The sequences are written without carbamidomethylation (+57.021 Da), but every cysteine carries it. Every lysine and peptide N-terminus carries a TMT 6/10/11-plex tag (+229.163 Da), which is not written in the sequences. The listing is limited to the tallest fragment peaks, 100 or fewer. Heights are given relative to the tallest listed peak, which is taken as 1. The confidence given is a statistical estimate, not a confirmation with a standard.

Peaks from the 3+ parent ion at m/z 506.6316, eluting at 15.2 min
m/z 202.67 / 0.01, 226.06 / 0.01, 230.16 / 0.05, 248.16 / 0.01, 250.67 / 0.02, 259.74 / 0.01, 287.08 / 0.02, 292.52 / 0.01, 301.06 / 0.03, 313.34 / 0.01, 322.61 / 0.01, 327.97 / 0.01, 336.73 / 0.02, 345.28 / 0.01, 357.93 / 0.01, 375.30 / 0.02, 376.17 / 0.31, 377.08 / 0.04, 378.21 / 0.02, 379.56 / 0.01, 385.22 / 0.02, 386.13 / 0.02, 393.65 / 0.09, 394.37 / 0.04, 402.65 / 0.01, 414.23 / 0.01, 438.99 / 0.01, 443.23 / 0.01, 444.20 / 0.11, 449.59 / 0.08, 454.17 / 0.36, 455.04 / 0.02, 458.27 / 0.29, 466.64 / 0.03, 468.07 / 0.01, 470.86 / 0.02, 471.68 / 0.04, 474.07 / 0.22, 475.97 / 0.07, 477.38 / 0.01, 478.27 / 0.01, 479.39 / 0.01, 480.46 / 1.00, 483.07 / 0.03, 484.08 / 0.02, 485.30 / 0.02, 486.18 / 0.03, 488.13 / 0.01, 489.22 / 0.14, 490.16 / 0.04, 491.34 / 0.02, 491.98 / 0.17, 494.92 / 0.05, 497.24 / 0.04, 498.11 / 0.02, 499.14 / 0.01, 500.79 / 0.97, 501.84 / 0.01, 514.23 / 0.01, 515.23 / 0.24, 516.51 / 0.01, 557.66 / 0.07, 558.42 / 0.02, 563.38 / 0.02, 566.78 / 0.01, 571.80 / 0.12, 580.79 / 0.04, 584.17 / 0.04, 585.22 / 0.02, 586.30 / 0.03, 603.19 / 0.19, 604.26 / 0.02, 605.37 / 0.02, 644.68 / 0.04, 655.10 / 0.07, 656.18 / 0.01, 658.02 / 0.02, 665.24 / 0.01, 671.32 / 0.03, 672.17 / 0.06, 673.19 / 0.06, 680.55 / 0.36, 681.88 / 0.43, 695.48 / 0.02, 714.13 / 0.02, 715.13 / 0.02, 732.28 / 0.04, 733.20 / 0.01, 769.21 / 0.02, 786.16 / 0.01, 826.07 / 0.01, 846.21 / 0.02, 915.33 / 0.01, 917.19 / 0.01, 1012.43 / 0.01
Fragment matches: 500.79 (prec-H2O^3+), 376.17 (y1), 458.27 (b6^2+), 515.23 (b7^2+), 603.19 (y3), 489.22 (y2), 571.80 (b8^2+), 393.65 (b5^2+), 449.59 (b6-NH3^2+ or b6-H2O^2+), 672.17 (b4), 584.17 (b3-NH3), 377.08 (y1 isotope), 490.16 (y2 isotope), 732.28 (y4), 586.30 (y3-NH3), 483.07 (b2-NH3), 301.06 (b3^2+), 336.73 (b4^2+), 604.26 (y3 isotope), 585.22 (b3-NH3 isotope), 733.20 (y4 isotope)
Likeliest peptide: RNTANENIK
Probability: 0.99
Modified residues: only the fixed ones
Calculated mass: 1516.8727 Da
Mass error: +0.2 ppm
Share of listed intensity explained: 40%
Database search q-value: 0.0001
Protein match: Rho GTPase-activating protein 20 (Arhgap20, Q6IFT4)
Location: 770-778
Protein's organism: Mus musculus

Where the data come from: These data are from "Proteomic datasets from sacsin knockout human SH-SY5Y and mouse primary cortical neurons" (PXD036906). Organism(s): Mus musculus. Proteins were subjected to digestion with trypsin. Spectra were acquired by CID fragmentation. Expect fragment mass errors of up to 0.5 m/z.